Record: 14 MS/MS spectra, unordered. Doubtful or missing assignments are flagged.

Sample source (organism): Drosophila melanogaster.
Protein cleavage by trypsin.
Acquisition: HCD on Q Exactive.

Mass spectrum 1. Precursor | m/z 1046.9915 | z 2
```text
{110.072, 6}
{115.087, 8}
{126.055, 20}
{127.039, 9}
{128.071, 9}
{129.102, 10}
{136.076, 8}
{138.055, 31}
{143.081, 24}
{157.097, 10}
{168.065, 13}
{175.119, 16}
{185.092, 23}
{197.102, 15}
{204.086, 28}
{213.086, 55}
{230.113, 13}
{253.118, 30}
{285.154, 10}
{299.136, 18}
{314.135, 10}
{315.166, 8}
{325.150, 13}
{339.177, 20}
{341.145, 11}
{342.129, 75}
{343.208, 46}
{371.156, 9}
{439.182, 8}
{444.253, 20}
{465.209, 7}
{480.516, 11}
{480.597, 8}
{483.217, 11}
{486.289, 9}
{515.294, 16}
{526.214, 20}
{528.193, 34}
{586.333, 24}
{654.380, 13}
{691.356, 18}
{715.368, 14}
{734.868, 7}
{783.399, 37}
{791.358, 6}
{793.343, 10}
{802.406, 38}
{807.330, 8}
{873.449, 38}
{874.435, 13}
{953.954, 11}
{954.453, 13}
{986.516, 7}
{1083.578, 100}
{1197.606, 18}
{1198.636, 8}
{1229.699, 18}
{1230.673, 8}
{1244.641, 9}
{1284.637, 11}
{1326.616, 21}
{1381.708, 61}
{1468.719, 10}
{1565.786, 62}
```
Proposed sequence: ADPDEPSPSNPLASEAATPAR (99%)
Peak labels:
115.087: internal AA-CO
143.081: internal AA
157.097: internal PS-CO
175.119: y1
185.092: internal PS
213.086: internal DP
299.136: internal PSN
314.135: internal EPS
342.129: internal PDE
343.208: y3
439.182: internal PDEP
444.253: y4
483.217: internal PSPSN
515.294: y5
526.214: internal PDEPS
528.193: b5
586.333: y6
691.356: y14(2+)
715.368: y7
734.868: y15(2+)
783.399: y16(2+)
802.406: y8
873.449: y9
953.954: y19(2+)
954.453: y19(2+) 13C
986.516: y10
1083.578: y11
1197.606: y12
1284.637: y13
1381.708: y14
1468.719: y15
1565.786: y16

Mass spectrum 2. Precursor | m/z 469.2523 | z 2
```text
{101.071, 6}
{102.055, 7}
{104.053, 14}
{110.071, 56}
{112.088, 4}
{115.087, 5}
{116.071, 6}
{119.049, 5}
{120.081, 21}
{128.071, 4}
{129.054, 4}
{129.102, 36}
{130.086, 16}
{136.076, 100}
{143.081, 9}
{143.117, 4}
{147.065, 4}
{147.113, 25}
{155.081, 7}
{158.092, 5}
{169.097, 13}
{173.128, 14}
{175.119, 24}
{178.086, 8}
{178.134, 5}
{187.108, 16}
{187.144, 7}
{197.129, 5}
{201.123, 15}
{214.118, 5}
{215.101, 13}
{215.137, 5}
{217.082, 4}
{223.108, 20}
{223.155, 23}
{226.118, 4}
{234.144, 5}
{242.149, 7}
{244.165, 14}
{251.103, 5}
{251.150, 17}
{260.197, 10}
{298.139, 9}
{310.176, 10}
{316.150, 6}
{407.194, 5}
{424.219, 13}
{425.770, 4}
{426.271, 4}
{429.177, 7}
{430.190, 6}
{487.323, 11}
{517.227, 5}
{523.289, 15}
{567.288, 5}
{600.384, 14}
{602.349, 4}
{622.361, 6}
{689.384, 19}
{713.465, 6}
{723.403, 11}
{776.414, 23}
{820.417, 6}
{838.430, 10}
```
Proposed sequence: VDTVVNYK (99%)
Peak labels:
129.102: y1-H2O
130.086: y1-NH3
136.076: Imm-Y
147.113: y1
187.108: a2
215.101: b2
298.139: b3-H2O
310.176: y2
316.150: b3
407.194: y3-NH3
424.219: y3
523.289: y4
622.361: y5
723.403: y6
820.417: y7-H2O
838.430: y7

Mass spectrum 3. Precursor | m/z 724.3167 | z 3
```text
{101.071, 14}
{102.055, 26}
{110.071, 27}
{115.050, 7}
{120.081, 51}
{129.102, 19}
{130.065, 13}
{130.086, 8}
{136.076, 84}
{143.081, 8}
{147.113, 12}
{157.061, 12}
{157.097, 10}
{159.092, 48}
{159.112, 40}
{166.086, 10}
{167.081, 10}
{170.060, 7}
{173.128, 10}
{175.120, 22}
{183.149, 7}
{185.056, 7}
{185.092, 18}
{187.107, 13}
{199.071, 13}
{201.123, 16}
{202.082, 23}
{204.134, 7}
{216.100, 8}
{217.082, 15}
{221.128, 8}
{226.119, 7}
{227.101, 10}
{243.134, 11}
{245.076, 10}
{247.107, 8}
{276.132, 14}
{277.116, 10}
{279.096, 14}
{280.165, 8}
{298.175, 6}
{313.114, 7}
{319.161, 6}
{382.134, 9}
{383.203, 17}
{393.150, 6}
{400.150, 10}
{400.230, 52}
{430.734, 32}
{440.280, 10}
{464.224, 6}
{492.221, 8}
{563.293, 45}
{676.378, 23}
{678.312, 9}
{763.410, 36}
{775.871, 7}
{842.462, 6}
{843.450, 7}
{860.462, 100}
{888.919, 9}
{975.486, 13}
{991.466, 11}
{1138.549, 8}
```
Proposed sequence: ESNSEDELEYDPSLYPQR (99%)
Peak labels:
101.071: Imm-Q
102.055: a1
136.076: Imm-Y
157.097: internal PS-CO
167.081: internal PS-H2O
173.128: internal SL-CO
175.120: y1
185.092: internal PS
199.071: b2-H2O
201.123: internal SL
202.082: internal SN
217.082: b2
226.119: internal PQ
243.134: internal EL
245.076: internal ED
279.096: internal YD
280.165: internal PSL-H2O
298.175: internal PSL
313.114: b3-H2O
383.203: y3-NH3
400.150: b4-H2O
400.230: y3
430.734: y7(2+)
563.293: y4
676.378: y5
763.410: y6
860.462: y7
975.486: y8
1138.549: y9

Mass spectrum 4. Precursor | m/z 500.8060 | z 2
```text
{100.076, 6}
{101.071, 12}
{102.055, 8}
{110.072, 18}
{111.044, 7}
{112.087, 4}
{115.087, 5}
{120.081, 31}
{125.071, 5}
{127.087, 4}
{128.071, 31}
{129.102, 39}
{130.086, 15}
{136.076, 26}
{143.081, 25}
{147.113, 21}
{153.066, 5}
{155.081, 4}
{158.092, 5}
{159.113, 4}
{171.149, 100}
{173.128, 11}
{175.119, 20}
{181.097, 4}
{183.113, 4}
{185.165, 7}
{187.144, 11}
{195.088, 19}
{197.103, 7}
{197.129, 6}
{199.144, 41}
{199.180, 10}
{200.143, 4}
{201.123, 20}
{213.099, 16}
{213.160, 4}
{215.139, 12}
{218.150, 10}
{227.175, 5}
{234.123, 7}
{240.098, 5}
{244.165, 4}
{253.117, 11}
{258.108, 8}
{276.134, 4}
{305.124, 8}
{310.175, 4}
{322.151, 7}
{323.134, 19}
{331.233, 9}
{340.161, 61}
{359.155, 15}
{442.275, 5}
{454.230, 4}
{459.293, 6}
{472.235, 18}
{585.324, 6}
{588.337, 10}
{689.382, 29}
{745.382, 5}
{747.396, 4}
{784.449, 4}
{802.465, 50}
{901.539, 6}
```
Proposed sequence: VVLTEQIAK (99%)
Peak labels:
101.071: Imm-Q
102.055: Imm-E
129.102: y1-H2O
130.086: y1-NH3
147.113: y1
171.149: a2
199.144: b2
201.123: y2-NH3
218.150: y2
331.233: y3
359.155: internal TEQ
459.293: y4
588.337: y5
689.382: y6
784.449: y7-H2O
802.465: y7
901.539: y8

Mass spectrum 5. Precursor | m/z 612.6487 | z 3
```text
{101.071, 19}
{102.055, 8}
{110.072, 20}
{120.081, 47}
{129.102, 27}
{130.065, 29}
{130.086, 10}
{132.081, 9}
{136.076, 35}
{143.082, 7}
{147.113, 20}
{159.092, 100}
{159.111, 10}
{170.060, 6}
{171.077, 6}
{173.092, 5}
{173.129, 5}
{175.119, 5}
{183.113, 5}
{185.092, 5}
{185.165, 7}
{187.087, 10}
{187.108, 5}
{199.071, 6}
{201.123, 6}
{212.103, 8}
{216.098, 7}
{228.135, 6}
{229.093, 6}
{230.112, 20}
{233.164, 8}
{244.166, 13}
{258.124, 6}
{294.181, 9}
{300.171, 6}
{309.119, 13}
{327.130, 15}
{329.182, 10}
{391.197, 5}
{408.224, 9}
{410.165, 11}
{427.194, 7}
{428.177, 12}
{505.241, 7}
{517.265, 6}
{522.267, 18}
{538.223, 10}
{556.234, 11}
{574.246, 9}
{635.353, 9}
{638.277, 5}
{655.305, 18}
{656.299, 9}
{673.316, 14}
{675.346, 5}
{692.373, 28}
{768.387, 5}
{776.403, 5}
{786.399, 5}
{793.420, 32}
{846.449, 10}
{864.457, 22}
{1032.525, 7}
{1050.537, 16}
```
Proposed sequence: ESQTQVIWATGLNNFK (99%)
Peak labels:
101.071: Imm-Q
102.055: a1
120.081: Imm-F
129.102: y1-H2O
130.086: y1-NH3
147.113: y1
159.092: Imm-W
173.092: internal AT
199.071: b2-H2O
212.103: internal QT-H2O
216.098: internal SQ
228.135: internal QV
229.093: internal NN
230.112: internal QT
258.124: internal WA
294.181: y2
300.171: internal IW
327.130: b3-H2O
329.182: internal TQV
391.197: y3-NH3
408.224: y3
428.177: b4-H2O
505.241: y4-NH3
522.267: y4
556.234: b5-H2O
574.246: b5
635.353: y5
655.305: b6-H2O
673.316: b6
675.346: y6-NH3
692.373: y6
768.387: b7-H2O
786.399: b7
793.420: y7
846.449: y8-H2O
864.457: y8
1032.525: y9-H2O
1050.537: y9

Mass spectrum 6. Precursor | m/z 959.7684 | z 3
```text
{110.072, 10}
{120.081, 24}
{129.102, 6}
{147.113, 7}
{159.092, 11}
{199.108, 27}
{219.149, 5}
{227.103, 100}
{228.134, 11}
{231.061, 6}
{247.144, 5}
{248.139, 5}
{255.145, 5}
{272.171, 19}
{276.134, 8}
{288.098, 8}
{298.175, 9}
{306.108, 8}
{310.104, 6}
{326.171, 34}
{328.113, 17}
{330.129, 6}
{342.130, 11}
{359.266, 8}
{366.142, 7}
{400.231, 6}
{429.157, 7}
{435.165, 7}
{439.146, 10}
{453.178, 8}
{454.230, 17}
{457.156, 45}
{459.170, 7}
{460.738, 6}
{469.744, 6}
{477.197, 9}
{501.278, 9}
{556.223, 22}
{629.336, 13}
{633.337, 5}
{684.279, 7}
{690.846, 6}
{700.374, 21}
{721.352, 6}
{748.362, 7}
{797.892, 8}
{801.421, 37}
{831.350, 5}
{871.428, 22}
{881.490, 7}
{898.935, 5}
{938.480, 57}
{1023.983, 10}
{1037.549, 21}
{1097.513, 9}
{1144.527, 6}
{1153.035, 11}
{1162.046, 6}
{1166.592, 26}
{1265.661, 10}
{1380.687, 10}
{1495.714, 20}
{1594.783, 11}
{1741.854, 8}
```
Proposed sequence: unassigned

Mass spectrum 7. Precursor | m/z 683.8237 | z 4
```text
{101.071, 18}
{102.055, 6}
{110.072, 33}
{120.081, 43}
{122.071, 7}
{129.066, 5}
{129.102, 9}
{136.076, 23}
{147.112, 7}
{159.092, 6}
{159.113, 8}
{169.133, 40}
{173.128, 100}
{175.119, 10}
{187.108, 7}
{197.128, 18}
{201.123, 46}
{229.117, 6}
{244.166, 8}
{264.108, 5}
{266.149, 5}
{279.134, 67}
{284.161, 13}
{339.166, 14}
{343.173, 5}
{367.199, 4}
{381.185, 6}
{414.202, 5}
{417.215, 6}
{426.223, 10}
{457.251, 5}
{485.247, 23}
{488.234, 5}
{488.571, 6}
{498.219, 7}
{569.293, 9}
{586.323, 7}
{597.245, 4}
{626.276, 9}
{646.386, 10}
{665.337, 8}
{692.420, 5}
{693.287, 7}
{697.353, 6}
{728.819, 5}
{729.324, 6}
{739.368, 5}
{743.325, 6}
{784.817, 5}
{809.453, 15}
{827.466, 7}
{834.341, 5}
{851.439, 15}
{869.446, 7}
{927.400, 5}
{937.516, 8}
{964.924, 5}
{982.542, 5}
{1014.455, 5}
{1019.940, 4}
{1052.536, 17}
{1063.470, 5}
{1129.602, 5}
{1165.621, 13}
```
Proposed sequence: unidentified

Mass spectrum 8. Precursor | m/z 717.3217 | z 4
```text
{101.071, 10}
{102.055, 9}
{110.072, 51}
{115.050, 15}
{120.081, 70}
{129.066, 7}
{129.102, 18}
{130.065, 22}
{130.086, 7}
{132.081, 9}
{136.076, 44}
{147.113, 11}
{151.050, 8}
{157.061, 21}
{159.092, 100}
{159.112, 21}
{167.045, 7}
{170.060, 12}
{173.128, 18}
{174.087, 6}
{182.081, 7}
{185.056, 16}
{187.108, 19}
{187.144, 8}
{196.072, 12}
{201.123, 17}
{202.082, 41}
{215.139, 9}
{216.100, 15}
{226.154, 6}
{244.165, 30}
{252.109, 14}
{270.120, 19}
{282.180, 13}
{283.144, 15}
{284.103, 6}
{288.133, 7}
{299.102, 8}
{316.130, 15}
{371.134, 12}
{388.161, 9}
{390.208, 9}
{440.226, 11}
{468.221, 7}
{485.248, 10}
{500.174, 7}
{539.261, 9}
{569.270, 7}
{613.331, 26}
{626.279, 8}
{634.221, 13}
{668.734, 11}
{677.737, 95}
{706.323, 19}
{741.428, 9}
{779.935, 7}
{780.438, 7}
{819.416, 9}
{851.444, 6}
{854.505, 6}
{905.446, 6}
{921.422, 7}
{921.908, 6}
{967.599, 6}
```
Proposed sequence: no confident match

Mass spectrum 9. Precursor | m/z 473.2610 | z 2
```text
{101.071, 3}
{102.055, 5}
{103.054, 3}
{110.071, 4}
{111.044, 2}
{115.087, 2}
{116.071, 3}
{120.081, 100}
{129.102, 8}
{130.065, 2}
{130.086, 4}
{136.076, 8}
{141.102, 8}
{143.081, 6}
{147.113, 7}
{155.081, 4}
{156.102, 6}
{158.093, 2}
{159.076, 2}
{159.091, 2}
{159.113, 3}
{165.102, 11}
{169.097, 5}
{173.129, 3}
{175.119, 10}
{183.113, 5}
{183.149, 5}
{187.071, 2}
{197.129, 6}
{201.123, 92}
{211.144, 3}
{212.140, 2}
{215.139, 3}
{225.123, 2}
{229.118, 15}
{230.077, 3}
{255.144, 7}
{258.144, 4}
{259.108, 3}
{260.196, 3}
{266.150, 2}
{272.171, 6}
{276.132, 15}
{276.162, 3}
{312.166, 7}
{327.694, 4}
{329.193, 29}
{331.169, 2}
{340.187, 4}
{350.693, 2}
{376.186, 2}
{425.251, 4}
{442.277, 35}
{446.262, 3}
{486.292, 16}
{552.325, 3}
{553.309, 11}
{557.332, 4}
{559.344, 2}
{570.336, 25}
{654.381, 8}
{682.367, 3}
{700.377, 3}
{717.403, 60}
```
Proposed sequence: DIFQLGPR (90%)
Peak labels:
101.071: Imm-Q
120.081: Imm-F
155.081: internal GP
158.093: y1-NH3
175.119: y1
201.123: a2
229.118: b2
255.144: y2-NH3
272.171: y2
276.132: internal FQ
312.166: y3-NH3
329.193: y3
350.693: y6-NH3(2+)
376.186: b3
425.251: y4-NH3
442.277: y4
553.309: y5-NH3
570.336: y5
700.377: y6-NH3
717.403: y6

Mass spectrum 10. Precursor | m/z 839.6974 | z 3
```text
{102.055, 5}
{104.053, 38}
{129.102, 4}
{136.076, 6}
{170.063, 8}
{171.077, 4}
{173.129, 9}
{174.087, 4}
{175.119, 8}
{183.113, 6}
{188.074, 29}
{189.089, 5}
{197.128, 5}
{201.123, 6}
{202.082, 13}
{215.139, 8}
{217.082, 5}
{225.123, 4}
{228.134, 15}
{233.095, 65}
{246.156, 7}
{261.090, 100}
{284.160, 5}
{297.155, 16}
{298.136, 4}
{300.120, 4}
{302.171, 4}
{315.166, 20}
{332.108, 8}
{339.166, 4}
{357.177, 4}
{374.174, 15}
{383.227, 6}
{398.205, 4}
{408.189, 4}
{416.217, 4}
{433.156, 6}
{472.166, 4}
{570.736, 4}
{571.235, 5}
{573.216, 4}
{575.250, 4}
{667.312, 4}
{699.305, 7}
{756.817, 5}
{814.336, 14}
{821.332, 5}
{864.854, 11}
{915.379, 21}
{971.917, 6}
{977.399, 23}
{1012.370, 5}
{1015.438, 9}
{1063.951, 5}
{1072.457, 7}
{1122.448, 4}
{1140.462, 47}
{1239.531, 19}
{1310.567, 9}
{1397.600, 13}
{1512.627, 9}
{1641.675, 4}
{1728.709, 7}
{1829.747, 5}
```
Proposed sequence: unknown

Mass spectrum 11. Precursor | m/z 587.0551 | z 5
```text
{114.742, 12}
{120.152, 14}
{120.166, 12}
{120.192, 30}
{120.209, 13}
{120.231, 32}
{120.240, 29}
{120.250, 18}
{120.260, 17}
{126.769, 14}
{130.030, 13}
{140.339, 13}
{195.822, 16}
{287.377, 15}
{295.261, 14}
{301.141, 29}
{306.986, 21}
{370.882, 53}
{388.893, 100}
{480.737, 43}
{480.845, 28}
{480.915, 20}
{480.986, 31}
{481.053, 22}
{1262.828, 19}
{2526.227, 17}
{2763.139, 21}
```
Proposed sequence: no peptide assigned

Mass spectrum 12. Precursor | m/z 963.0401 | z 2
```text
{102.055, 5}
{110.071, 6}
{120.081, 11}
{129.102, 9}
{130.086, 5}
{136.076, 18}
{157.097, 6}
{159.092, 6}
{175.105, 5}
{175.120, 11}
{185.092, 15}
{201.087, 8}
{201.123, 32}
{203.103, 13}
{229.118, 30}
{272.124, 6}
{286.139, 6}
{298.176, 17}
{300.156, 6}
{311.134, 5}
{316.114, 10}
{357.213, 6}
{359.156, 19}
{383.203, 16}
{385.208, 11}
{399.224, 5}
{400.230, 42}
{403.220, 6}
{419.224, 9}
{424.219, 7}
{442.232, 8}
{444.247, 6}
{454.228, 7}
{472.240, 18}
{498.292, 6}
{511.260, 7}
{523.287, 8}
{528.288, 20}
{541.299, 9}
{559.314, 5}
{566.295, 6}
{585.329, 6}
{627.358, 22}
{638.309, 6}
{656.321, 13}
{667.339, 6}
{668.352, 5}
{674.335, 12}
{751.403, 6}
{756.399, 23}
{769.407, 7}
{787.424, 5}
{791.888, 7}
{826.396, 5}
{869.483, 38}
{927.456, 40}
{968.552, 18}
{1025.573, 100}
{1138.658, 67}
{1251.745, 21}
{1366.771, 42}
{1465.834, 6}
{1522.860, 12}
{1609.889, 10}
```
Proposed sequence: unassigned

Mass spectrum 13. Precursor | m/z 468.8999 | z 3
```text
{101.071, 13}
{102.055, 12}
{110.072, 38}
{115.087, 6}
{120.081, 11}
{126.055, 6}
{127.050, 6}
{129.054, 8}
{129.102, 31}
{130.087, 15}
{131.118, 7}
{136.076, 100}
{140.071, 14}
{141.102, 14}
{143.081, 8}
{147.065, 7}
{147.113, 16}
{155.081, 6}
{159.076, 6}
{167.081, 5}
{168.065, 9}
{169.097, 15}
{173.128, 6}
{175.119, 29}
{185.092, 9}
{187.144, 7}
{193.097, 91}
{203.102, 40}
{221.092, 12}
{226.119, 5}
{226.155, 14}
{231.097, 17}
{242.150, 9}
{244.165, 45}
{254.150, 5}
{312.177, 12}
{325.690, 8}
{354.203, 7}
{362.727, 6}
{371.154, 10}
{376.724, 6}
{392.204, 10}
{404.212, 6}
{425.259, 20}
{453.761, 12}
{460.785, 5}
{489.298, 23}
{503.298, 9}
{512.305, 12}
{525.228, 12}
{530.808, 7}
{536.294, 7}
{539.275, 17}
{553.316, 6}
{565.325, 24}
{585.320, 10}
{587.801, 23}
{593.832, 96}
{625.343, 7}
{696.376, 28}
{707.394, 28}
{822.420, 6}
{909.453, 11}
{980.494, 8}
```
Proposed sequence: not identified

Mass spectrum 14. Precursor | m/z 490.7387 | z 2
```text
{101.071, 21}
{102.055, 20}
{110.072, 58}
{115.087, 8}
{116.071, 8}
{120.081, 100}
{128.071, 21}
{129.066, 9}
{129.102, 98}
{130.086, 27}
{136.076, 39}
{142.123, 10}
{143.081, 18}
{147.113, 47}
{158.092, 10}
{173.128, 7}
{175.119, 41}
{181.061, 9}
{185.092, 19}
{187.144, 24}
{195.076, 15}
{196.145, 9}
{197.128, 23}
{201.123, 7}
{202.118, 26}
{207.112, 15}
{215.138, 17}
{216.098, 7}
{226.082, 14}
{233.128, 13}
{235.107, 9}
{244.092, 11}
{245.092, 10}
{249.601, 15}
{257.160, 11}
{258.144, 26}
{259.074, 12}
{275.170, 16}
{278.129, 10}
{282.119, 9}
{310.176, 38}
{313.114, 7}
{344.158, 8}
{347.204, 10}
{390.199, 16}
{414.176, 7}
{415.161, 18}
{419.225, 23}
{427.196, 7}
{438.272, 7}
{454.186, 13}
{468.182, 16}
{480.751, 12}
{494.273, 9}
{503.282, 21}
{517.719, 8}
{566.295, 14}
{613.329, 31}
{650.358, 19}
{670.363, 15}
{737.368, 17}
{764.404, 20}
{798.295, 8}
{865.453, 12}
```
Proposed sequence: ENSFLDQK (98%)
Peak labels:
101.071: Imm-Q
102.055: a1
120.081: Imm-F
129.102: y1-H2O
130.086: y1-NH3
147.113: y1
216.098: a2
226.082: b2-H2O
244.092: b2
257.160: y2-H2O
258.144: y2-NH3
275.170: y2
313.114: b3-H2O
390.199: y3
503.282: y4